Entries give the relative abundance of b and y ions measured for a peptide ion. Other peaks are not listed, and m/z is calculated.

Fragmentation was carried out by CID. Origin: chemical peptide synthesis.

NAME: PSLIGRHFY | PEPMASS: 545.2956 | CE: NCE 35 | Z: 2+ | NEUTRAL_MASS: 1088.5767
m/z,Intensität,Zuordnung
182.081,30,y1
185.092,60,b2
298.176,180,b3
329.150,190,y2
381.224,150,b7(2+)
396.711,30,y6(2+)
411.260,80,b4
453.253,210,y7(2+)
454.759,999,b8(2+)
466.208,60,y3
496.769,270,y8(2+)
622.310,40,y4
624.383,100,b6
679.331,639,y5
761.442,330,b7
792.415,380,y6
905.499,180,y7
908.510,20,b8
992.531,100,y8
END

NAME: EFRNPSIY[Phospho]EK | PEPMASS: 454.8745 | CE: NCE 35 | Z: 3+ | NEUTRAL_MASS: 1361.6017
m/z,Intensität,Zuordnung
276.155,20,y2
277.118,10,b2
316.638,150,y4(2+)
366.177,60,b6(2+)
408.681,440,y6(2+)
422.719,60,b7(2+)
433.219,20,b3
519.185,869,y3
543.753,30,y8(2+)
547.262,20,b4
617.287,10,y9(2+)
632.269,999,y4
719.301,50,y5
END

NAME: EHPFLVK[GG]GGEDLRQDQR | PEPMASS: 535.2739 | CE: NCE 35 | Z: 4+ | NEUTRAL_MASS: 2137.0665
m/z,Intensität,Zuordnung
267.109,60,b2
272.488,10,y6(3+)
303.178,350,y2
362.195,20,b6(2+)
408.228,639,y6(2+)
441.882,20,b11(3+)
465.741,30,y7(2+)
472.571,470,y11(3+)
483.264,130,b7(2+)
505.594,210,y12(3+)
511.230,20,b4
511.775,40,b8(2+)
543.289,20,y13(3+)
558.773,120,y9(2+)
574.297,10,b14(3+)
587.284,979,y10(2+)
592.311,10,y14(3+)
604.807,10,b10(2+)
612.639,250,b15(3+)
624.662,999,y15(3+)
655.326,20,b16(3+)
662.320,170,b11(2+)
670.349,10,y16(3+)
702.364,20,y5
708.353,250,y11(2+)
723.382,170,b6
757.887,20,y12(2+)
814.429,20,y13(2+)
815.448,10,y6
END

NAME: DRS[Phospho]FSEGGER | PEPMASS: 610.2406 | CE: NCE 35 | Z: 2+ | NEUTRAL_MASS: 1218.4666
m/z,Intensität,Zuordnung
175.119,10,y1
272.135,40,b2
361.183,10,y3
401.642,10,b6(2+)
418.204,190,y4
439.134,40,b3
547.247,70,y5
552.727,999,y9(2+)
634.279,90,y6
673.234,10,b5
781.348,130,y7
802.277,60,b6
948.346,50,y8
1045.362,40,b9
END

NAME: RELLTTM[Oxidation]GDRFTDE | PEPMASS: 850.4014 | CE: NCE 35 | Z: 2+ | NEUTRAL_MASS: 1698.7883
m/z,Intensität,Zuordnung
667.305,318,y5
668.838,91,b11(2+)
776.875,999,b13(2+)
1033.498,182,b9
END

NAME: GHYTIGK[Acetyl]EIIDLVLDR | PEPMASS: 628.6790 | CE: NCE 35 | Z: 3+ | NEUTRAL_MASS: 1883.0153
m/z,Intensität,Zuordnung
290.146,480,y2
358.151,10,b3
365.708,10,y6(2+)
400.208,70,b7(2+)
403.230,819,y3
422.250,120,y7(2+)
459.199,20,b4
464.730,90,b8(2+)
478.792,70,y8(2+)
502.298,709,y4
521.272,430,b9(2+)
543.314,40,y9(2+)
572.283,40,b5
577.814,859,b10(2+)
615.382,270,y5
635.327,110,b11(2+)
656.877,30,y11(2+)
691.869,799,b12(2+)
713.419,20,y12(2+)
730.409,739,y6
741.404,470,b13(2+)
763.943,10,y13(2+)
797.946,999,b14(2+)
799.410,290,b7
843.493,569,y7
845.475,50,y14(2+)
855.459,210,b15(2+)
928.452,180,b8
956.578,80,y8
1041.536,150,b9
1085.620,70,y9
1154.620,10,b10
1255.726,10,y10
1269.647,20,b11
END

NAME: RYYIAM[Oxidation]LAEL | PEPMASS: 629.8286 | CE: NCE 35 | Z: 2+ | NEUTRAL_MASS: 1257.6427
m/z,Intensität,Zuordnung
261.145,60,y2
332.182,20,y3
445.266,40,y4
464.241,50,b7(2+)
483.235,20,b3
499.760,210,b8(2+)
564.281,999,b9(2+)
592.301,40,y5
596.319,60,b4
663.338,40,y6
667.356,40,b5
814.392,80,b6
927.476,90,b7
998.513,260,b8
1127.555,50,b9
END

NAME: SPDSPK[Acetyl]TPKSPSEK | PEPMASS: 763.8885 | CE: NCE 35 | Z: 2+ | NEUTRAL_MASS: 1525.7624
m/z,Intensität,Zuordnung
276.155,10,y2
300.119,50,b3
363.187,30,y3
387.151,80,b4
460.240,250,y4
522.290,30,y9(2+)
547.272,210,y5
570.817,400,y10(2+)
614.333,999,y11(2+)
626.314,50,b12(2+)
654.309,110,b6
671.846,480,y12(2+)
675.367,30,y6
690.836,60,b13(2+)
720.372,100,y13(2+)
755.357,400,b7
772.420,410,y7
873.468,210,y8
980.505,80,b9
1043.573,70,y9
1067.537,140,b10
1140.626,360,y10
1227.658,80,y11
1251.622,20,b12
1342.685,40,y12
1380.664,60,b13
END